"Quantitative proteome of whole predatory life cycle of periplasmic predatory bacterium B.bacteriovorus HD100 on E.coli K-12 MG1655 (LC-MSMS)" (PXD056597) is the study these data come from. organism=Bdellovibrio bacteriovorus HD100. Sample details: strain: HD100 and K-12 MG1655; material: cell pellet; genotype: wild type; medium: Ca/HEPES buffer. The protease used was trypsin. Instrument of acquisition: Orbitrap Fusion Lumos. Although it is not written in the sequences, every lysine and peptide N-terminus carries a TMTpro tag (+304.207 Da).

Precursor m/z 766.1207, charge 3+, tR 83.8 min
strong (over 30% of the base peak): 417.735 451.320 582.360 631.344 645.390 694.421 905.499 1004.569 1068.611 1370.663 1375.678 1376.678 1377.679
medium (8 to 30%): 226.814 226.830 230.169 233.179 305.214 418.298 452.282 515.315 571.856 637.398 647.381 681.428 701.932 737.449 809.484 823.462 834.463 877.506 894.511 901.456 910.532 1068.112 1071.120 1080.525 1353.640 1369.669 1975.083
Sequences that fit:
* YKELFLAEGWK	very strong, 99%
PTMs: only the fixed ones; Molecular formula: C92[13C]21H173N17[15N]6O26; Precursor mass error: -2.0 ppm; Share of listed intensity explained: 26%; Backbone bonds with an ion: 8 of 10; From protein: Cis/trans isomerase (cti, Q6MMH8); Protein positions: 327-337; Organism: Bdellovibrio bacteriovorus; Neutral mass: 2295.340 Da; Order not shown by the fragments: Y1-E3
Fragment annotation: 305.21 whole tag; 451.32 y(1); 515.32 b(3)++; 571.86 b(4)++; 637.40 y(2); 645.39 b(5)++; 694.42 y(3); 701.93 b(6)++; 737.45 b(7)++; 823.46 y(4)
Likely interfering peptide: LTGSNGAVPVWTQVMK [z=3] - 582.36 y(2); 681.43 y(3); 809.48 y(4); 834.46 b(6); 905.50 b(7); 910.53 y(5); 1004.57 b(8)